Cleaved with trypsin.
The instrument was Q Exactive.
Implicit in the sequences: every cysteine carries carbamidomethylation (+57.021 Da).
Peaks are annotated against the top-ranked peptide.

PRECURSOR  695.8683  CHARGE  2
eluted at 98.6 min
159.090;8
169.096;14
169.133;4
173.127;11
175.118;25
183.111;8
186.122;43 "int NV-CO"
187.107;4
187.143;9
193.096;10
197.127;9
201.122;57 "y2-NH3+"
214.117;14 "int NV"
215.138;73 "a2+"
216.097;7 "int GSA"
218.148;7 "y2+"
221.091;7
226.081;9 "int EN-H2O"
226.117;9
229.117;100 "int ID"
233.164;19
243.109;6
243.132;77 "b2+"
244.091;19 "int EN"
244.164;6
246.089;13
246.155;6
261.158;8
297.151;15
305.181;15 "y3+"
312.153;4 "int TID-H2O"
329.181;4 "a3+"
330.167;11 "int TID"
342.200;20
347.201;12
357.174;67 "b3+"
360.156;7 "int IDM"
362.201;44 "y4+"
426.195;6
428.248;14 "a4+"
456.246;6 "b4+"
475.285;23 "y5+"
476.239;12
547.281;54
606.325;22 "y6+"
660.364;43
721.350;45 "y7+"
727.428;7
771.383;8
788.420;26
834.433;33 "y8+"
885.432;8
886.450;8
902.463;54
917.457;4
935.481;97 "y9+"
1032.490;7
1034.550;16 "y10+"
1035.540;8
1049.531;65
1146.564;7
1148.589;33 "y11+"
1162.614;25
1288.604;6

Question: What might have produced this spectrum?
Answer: LENVTIDMLGSAK (secure, 99%)

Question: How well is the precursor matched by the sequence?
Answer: m/z (calc) = 695.8660; error = +3.4 ppm.

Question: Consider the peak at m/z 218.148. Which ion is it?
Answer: It is y2+ at m/z 218.148: the last 2 residues (AK), charge 1+.